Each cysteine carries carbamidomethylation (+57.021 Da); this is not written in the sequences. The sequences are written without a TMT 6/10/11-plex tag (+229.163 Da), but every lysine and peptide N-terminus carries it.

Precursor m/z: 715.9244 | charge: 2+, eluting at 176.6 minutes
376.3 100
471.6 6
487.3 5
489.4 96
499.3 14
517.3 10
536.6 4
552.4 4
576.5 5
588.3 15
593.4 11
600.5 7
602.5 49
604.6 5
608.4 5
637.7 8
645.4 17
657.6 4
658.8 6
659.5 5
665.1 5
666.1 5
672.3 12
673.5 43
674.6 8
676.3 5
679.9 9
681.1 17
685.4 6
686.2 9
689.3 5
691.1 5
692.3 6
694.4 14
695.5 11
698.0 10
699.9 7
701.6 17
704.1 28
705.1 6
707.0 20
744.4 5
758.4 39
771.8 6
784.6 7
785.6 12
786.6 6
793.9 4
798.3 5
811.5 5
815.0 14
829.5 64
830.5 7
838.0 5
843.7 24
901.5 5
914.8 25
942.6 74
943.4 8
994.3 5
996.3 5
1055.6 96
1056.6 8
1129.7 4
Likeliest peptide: EASARVDPK
How sure: toss-up
Measured neutral mass: 1429.834 Da
Fragment annotation: 376.3: y(1); 489.4: a(3); 1055.6: b(8); 914.8: y(6); 843.7: y(5) or b(6); 707.0: prec-H2O 2+; 588.3: y(3) or b(4); 499.3: b(3)-H2O; 517.3: b(3); 1056.6: b(8) iso1; 744.4: b(5)

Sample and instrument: The biological material was derived from Homo sapiens. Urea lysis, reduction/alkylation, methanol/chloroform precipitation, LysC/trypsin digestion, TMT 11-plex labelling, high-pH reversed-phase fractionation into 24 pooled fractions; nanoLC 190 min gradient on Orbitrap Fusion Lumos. Experimental condition: run type: fraction series; strain: Jurkat; material: cells; health: T-cell acute lymphoblastic leukemia cell line; time: 4 hours; tmt channels: vehicle (DMSO) x3, ALV1 1 µM, ALV2 1 µM; fraction: 12. The sample was digested using trypsin. The fragmentation method was CID, and the measurements were made on Orbitrap Fusion Lumos. MS2 resolution: low (0.5 m/z tolerance).